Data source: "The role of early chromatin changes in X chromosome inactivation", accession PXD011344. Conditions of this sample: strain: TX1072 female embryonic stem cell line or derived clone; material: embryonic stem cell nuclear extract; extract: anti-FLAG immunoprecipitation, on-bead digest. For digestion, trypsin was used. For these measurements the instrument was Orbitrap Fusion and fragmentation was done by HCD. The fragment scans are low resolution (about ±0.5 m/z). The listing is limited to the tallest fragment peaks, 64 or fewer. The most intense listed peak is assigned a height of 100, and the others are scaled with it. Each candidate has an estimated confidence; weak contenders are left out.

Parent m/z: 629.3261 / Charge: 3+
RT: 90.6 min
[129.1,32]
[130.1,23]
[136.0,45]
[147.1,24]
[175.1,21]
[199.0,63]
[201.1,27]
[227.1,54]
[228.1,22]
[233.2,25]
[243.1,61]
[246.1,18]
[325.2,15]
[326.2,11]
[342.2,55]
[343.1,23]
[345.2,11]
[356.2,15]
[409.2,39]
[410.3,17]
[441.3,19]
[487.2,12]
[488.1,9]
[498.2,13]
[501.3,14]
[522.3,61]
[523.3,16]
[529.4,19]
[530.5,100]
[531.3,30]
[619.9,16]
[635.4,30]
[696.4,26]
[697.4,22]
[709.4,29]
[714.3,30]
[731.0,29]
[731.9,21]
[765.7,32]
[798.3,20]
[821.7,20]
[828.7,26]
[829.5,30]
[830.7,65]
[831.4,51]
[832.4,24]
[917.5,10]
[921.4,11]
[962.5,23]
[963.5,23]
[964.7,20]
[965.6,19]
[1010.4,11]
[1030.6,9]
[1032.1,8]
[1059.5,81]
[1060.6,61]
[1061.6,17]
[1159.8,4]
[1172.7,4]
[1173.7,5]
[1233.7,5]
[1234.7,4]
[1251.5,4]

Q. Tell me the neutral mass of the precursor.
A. 1884.956 Da, where the mass equals 3 times (m/z − 1.00728).

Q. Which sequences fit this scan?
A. NQVVGSELPMNWWVVK
Probability: 99%
Lower-ranked matches: n/a

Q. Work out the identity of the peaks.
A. y1-H2O at 129.1 | y1 at 147.1 | b2 at 243.1 | y2 at 246.1 | b3-NH3 at 325.2 | b3 at 342.2 | y3 at 345.2 | b4 at 441.3 | b5 at 498.2 | y8²⁺ at 530.5 | y4 at 531.3 | b7-H2O at 696.4 | b7 at 714.3 | y6 at 831.4 | y6 M+1 at 832.4 | y7 at 962.5 | y8 at 1059.5 | y8 M+1 at 1060.6 | y9 at 1172.7

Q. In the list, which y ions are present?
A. y1, y2, y3, y4, y6, y7, y8 and y9.

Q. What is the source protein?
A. KN motif and ankyrin repeat domains 1 (Kank1, E9Q238), residues 562 to 577 (shared; other genes: 1).

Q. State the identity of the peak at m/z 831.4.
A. The signal at m/z 831.4 is annotated y6: the last 6 residues (NWWVVK), charge 1+.